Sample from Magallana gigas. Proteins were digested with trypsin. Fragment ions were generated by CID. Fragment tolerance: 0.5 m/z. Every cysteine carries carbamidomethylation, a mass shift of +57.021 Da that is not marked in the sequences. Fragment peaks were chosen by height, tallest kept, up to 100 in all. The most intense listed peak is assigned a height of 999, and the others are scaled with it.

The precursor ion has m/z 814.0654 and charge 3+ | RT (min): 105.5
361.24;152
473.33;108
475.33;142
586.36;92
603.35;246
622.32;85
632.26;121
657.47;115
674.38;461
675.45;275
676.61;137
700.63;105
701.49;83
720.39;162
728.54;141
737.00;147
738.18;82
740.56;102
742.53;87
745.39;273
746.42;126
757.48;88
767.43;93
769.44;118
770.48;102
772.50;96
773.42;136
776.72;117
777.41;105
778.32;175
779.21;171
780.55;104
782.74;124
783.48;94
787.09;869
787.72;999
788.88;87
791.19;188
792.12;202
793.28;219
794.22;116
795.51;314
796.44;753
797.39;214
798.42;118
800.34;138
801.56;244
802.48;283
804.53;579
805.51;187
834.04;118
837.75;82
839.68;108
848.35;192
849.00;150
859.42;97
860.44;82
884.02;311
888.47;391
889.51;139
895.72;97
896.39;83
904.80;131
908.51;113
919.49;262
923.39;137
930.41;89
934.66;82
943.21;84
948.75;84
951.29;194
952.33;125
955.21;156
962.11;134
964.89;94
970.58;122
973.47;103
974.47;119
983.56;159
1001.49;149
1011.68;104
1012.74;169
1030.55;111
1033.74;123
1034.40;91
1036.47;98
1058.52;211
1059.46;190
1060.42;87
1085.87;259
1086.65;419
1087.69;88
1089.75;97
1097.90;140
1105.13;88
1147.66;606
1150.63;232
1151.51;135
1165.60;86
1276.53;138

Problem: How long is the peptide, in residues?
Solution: Its length is 22 residues.

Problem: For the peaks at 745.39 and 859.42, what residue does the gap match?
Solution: The gap comes to 114.03. The residue that fits is asparagine (N), residue mass 114.04.

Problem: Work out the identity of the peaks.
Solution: 475.33: y4; 603.35: y5; 674.38: y6; 773.42: y7; 888.47: y8; 1001.49: y9; 848.35: y15 2+; 970.58: y17 2+; 632.26: b6; 745.39: b7; 859.42: b8; 930.41: b9; 1276.53: b12; 720.39: b13 2+; 884.02: b16 2+; 919.49: b17 2+; 1147.66: b21 2+; 586.36: y5-NH3; 983.56: b18 2+ or y9-H2O; 746.42: b7 isotope; 889.51: y8 isotope

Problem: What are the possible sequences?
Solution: ITTNAMINACGEYLDVAQTQVK, 0.99

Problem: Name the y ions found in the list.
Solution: y4, y5, y6, y7, y8, y9, y15 and y17.